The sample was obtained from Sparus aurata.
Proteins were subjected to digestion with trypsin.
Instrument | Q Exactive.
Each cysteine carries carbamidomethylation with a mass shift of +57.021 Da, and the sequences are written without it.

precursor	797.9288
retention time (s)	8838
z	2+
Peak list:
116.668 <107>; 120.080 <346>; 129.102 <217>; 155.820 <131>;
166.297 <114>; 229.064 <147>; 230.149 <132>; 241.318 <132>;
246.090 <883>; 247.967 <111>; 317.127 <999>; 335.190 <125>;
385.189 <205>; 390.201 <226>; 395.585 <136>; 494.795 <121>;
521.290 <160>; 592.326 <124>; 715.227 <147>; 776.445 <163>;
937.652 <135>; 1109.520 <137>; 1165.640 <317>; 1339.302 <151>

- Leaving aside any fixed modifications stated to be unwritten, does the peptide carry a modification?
  Modifications to report: none.

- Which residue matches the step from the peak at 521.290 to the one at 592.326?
  The gap is 71.036, which matches alanine (A), residue mass 71.037.

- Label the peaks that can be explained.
    335.190 y_3 +TKS
  521.290 y_5 +SV
  592.326 y_6 +A
  776.445 y_8 +IA
  1165.640 y_11 +FEI
  246.090 b_2 +MN
  317.127 b_3 +A
  229.064 b_2-NH3
  230.149 internal TK
  390.201 internal IFE
  120.080 imm F

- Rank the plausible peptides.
  MNAIFEIIAASVTKS
Conf.: 0.99

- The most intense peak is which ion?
  Peak at m/z 317.127, assigned b_3: the first 3 residues (MNA), charge 1+.

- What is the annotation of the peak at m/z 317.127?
  m/z: 317.127 | Ion: b_3 | Description: the first 3 residues (MNA), charge 1+

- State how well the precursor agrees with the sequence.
  m/z (calc) = 797.9291; error = -0.4 ppm.